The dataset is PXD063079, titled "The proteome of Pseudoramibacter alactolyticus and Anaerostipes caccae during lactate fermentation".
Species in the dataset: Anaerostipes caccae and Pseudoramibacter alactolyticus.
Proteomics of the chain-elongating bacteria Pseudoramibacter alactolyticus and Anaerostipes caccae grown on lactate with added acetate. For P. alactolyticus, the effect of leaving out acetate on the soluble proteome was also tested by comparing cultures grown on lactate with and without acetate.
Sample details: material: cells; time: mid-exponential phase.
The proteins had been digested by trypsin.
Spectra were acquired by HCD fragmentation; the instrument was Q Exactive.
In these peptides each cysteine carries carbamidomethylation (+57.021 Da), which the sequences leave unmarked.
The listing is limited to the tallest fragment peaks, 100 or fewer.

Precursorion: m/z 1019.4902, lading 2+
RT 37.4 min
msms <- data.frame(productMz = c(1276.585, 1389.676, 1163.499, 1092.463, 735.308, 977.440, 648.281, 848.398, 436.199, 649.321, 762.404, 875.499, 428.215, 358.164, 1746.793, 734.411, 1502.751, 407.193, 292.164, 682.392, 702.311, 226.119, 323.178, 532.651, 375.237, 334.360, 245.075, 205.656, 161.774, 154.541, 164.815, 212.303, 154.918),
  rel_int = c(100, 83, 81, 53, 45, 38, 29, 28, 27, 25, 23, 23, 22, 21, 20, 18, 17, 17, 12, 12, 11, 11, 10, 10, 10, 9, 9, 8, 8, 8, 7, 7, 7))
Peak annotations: y3 = 436.199, y5 = 648.281, y6 = 735.308, y7 = 848.398, y8 = 977.440, y9 = 1092.463, y10 = 1163.499, y11 = 1276.585, y12 = 1389.676, y13 = 1502.751, b2 = 292.164, b3 = 407.193, b5 = 649.321, b6 = 762.404, b7 = 875.499, a6 = 734.411, int DE = 245.075, int DEI = 358.164
ID: YKDEIILADEISPDTCR
How sure: 0.90
Elemental formula: C87H140N22O32S; Intensity explained: 81%; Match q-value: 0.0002; Organism: Anaerostipes caccae; Measured neutral mass: 2036.966 Da